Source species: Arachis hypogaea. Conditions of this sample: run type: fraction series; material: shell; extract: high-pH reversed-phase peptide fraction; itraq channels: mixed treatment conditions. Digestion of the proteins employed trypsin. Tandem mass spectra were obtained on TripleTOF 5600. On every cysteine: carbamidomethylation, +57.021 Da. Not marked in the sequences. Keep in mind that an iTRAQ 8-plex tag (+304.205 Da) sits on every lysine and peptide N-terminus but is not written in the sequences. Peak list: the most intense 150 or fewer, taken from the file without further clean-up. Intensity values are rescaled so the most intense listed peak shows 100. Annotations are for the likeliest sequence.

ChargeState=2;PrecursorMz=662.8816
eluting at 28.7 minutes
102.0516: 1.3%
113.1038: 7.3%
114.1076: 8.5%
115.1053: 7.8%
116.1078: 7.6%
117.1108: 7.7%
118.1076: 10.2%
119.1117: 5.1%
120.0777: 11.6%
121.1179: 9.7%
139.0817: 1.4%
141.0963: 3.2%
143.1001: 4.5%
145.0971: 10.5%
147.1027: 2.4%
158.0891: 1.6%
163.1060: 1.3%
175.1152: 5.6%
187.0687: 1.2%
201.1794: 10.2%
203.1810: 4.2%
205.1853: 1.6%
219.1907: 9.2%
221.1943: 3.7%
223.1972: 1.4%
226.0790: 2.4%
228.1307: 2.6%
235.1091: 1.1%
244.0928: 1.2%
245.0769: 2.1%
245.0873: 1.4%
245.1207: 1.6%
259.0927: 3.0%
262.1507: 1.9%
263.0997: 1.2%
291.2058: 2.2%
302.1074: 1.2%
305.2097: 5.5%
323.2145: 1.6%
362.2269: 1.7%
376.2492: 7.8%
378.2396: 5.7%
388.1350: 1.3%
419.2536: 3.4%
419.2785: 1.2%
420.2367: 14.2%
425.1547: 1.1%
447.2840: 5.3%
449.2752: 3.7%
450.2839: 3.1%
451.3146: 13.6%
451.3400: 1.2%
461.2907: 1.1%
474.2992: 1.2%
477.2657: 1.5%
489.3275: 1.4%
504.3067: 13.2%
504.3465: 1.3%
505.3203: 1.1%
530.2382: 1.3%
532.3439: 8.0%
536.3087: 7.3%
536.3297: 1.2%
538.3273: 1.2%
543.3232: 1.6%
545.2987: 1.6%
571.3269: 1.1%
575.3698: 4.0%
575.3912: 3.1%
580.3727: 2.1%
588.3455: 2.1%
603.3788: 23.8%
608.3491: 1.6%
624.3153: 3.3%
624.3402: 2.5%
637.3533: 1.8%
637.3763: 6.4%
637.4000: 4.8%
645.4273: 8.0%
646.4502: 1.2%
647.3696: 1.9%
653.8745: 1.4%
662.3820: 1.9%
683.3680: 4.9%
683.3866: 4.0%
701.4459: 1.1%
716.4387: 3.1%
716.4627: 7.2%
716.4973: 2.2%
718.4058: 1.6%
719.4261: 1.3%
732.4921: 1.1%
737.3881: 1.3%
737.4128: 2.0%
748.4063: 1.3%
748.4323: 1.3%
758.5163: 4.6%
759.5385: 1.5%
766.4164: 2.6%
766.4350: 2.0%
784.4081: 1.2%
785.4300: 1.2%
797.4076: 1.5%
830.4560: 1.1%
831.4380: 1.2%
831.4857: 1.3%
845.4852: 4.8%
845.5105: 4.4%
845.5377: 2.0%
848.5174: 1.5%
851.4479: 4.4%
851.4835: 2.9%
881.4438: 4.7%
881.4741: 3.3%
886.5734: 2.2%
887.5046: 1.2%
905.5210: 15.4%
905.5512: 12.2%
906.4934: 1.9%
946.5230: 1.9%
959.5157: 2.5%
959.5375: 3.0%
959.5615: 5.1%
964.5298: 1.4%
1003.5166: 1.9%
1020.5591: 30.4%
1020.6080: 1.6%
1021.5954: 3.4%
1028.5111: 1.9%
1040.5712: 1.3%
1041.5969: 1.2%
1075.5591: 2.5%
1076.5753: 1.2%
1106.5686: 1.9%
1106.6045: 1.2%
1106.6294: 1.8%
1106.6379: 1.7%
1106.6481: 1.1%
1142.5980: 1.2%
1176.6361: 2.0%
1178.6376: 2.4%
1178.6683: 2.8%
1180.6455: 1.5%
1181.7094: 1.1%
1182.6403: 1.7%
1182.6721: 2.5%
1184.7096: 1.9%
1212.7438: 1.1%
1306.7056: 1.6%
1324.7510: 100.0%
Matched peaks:
- 262.1507: y(2) +SR
- 474.2992: y(4) +LV
- 588.3455: y(5) +N
- 905.5210: y(8) +GFI
- 420.2367: b(1) +N[+0.9840]
- 477.2657: b(2) +G
- 624.3402: b(3) +F
- 737.4128: b(4) +I
- 851.4479: b(5) +N
- 964.5298: b(6) +L
- 158.0891: y(1)-NH3
- 245.1207: y(2)-NH3
- 571.3269: y(5)-NH3
- 831.4857: y(7)-NH3
- 887.5046: y(8)-H2O
- 946.5230: b(6)-H2O
- 653.8745: prec-H2O++
- 1324.7510: prec
- 305.2097: intact tag
- 113.1038: tag reporter
- 114.1076: tag reporter
- 115.1053: tag reporter
- 116.1078: tag reporter
- 117.1108: tag reporter
- 118.1076: tag reporter
- 119.1117: tag reporter
- 121.1179: tag reporter
Proposed peptides: {"N[+0.9840]GFINLVSR": "likely, 80%"}
Observed mass: 1323.749 Da